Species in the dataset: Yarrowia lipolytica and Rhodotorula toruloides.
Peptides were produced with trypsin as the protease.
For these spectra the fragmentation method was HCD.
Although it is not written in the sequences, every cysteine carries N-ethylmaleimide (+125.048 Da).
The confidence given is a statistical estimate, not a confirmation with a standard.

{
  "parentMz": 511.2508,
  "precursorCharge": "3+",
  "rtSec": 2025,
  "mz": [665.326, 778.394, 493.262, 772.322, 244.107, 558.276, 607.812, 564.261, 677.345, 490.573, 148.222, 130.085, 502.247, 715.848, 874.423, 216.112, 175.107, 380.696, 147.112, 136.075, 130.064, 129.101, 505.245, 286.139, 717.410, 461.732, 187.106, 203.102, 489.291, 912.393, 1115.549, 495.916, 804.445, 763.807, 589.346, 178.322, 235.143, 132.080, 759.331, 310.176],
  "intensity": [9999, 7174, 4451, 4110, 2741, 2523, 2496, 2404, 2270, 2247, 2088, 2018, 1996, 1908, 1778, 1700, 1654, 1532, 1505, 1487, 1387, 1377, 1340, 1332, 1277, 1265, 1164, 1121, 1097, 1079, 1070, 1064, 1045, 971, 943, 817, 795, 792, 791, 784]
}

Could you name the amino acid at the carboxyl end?
Lysine (K).

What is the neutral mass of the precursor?
1530.731 Da, obtained as 3 × (m/z − 1.00728).

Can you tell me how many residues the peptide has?
Number of residues: 13.

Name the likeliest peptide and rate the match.
TTDVADNYRSVYK [99%]

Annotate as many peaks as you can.
m/z 147.112: y1+
m/z 310.176: y2+
m/z 1115.549: y9+
m/z 558.276: y9++
m/z 607.812: y10++
m/z 665.326: y11++
m/z 715.848: y12++
m/z 203.102: b2+
m/z 129.101: y1-H2O+
m/z 130.085: y1-NH3+
m/z 175.107: a2+
m/z 505.245: prec-H2O+++
m/z 286.139: DVA internal
m/z 136.075: Imm-Y